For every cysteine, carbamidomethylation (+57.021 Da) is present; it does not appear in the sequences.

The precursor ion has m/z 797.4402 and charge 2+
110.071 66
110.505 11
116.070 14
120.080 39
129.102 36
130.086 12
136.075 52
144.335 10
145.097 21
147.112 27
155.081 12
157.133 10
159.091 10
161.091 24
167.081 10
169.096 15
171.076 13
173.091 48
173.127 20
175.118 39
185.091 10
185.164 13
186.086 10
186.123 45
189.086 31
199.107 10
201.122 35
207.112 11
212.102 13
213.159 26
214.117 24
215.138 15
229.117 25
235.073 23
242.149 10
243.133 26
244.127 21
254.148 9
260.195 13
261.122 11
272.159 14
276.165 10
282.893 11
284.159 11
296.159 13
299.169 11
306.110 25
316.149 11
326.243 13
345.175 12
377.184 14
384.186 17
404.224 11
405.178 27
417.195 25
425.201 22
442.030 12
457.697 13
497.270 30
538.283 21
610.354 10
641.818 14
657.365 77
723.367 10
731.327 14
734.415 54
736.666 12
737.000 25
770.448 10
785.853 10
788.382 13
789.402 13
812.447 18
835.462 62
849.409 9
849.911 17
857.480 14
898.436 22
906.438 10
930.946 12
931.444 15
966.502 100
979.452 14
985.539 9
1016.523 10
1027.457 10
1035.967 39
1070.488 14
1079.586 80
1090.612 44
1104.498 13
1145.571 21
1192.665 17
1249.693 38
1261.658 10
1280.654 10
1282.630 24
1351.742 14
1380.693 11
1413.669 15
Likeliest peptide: TAATGLLMTPYVVTR, probability 0.99
Modifications: none
Precursor error: +3.9 ppm
Bonds covered: 10 of 14
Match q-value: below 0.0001
Protein: Stress-activated protein kinase JNK (MAPK8, A0A671YIT1)
Location: 175-189
Species: Sparus aurata
Measured neutral mass: 1592.866 Da
Order taken from the database: T1-A2, P10-V13
Matched peaks: 136.08: imm Y; 145.10: a2; 155.08: b2-H2O; 173.09: b2; 175.12: y1; 244.13: b3; 254.15: int TGL-H2O; 272.16: int TGL; 276.17: y2; 345.18: b4; 384.19: b5-H2O; 497.27: b6-H2O; 610.35: b7-H2O; 734.42: y6; 835.46: y7; 966.50: y8; 1079.59: y9; 1192.67: y10; 1249.69: y11
Looks chimeric with: TSLDLYANVMHCQSLPGVQTR, charge 3, m/z 797.40; its peaks: 189.09: b2; 404.22: y3; 417.20: b4; 657.37: y6; 770.45: y7; 857.48: y8; 985.54: y9; 1145.57: y10; 1282.63: y11; 1413.67: y12

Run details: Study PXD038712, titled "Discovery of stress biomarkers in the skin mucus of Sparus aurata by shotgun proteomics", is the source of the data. Organism of origin: Sparus aurata. Sample conditions: material: skin mucus; treatment: repeated net-handling. The enzyme used for digestion was trypsin. Instrument | Q Exactive.